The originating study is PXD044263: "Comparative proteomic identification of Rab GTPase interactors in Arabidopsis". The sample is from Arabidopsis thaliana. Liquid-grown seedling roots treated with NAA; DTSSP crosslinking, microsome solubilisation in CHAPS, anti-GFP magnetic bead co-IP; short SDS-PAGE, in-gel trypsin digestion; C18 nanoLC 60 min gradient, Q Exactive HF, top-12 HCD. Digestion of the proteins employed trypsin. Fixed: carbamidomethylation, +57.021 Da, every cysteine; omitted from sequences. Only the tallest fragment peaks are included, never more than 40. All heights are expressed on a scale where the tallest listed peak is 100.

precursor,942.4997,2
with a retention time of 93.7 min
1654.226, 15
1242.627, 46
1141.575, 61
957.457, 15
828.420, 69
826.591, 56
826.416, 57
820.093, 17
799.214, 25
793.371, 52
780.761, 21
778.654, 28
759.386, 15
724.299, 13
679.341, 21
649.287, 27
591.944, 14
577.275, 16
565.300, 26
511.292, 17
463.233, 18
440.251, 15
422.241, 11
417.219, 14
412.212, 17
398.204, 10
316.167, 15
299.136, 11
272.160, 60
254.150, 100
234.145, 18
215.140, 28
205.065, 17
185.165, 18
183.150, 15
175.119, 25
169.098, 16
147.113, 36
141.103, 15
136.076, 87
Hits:
1) GTIASVITPAFFNSIMSK 90%
Modified residues: none | Calculated mass: 1882.9863 Da | Precursor error: -0.8 ppm | Matched intensity: 44% | Backbone bonds with an ion: 8 of 17 | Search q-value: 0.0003 | Stretches of unproven order: G1-I3, A4-I7, P9-F11, S14-M16
Ions assigned: 147.113: y(1), 234.145: y(2), 254.150: b(3)-H2O, 272.160: b(3), 316.167: int. PAF, 412.212: b(5)-H2O, 463.233: int. PAFF, 511.292: b(6)-H2O, 565.300: y(5), 577.275: int. PAFFN, 679.341: y(6), 826.416: y(7), 1141.575: y(10), 1242.627: y(11)